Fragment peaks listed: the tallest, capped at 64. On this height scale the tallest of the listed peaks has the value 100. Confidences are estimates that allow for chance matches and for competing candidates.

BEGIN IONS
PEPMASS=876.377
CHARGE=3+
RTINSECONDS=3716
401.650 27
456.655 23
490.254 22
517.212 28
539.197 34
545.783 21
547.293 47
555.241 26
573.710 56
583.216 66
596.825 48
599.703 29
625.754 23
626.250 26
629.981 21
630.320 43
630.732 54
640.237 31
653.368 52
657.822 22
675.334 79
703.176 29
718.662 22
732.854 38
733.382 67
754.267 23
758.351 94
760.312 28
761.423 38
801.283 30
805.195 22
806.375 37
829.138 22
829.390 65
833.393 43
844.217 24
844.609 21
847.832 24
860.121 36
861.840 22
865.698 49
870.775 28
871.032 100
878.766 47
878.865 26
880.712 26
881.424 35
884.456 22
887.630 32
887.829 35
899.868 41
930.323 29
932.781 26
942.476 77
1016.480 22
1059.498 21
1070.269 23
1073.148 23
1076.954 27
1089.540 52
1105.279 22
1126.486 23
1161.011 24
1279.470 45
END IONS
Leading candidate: C[+57.0215]AH[+57.0215]C[+57.0215]QSEFSNPYFLAMHIDDK
Match confidence: unlikely
Assignments: y(4) at 490.25, y(6) at 758.35, y(7) at 829.39, y(8) at 942.48, y(9) at 1089.54, y(11)++ at 675.33, b(6) at 801.28, b(7) at 930.32, b(8)++ at 539.20, b(14)++ at 899.87, b(7)-H2O++ at 456.66, b(9)-H2O++ at 573.71, b(10)-H2O++ at 630.73

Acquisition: This sample is of Adineta vaga origin. The digestion used trypsin. Instrument of acquisition: timsTOF Pro.